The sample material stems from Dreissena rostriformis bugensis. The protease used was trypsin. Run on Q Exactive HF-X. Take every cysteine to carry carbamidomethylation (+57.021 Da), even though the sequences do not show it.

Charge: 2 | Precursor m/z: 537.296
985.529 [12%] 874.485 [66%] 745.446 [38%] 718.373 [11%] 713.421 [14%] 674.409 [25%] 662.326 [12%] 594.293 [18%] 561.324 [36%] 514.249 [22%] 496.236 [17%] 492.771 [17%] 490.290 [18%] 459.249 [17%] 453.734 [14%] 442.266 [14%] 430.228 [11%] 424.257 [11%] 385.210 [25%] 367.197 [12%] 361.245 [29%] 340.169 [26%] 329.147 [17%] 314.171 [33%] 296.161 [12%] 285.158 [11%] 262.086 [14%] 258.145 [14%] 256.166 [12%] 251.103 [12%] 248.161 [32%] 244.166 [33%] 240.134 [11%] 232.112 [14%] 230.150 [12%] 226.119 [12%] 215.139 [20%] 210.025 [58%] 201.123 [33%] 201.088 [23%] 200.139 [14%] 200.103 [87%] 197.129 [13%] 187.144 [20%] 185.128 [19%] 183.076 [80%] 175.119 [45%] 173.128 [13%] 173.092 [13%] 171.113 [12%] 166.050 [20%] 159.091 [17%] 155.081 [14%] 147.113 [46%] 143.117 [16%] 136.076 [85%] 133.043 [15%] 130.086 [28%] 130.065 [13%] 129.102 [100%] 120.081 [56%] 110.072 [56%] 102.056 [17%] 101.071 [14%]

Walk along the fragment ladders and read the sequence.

Converting the precursor at m/z 537.296 (2+) to neutral mass gives 1072.577 Da.

y ladder from the C-terminus, baseline water + proton = 19.018:
y1 147.113: +128.095 = K
y2 248.161: +101.048 = T
y3 361.245: +113.084 = L/I
y4 490.290: +129.045 = E
y5 561.324: +71.034 = A
y6 674.409: +113.085 = L/I
y7 745.446: +71.037 = A
y8 874.485: +129.039 = E
Gap from the last y ion to MH+: 199.10 = possibly A + Q (order not shown)

Starting from a proton (1.007), the b series reads from the N-terminus:
b2 200.103: +199.096 = possibly A + Q (order not shown)
b3 329.147: +129.044 = E

These singly charged ions give only part of the sequence: [gap 199.096]EALAELTK. Read L as L or I.

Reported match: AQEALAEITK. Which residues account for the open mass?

Gap 199.096 -> AQ (199.096)
The peptide's calculated mass is 1072.576 Da.

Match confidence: 0.99
Ions assigned: y1 147.113, y2 248.161, y3 361.245, y4 490.290, y5 561.324, y6 674.409, y7 745.446, y8 874.485, b2 200.103, b3 329.147, y1-H2O 129.102, y1-NH3 130.086, y2-H2O 230.150, y9-NH3 985.529, y9-H2O++ 492.771, b2-NH3 183.076, b5-NH3 496.236, int. ALA 256.166, int. EAL-H2O 296.161, int. EAL 314.171, int. EALA 385.210, imm(Q) 101.071, imm(E) 102.056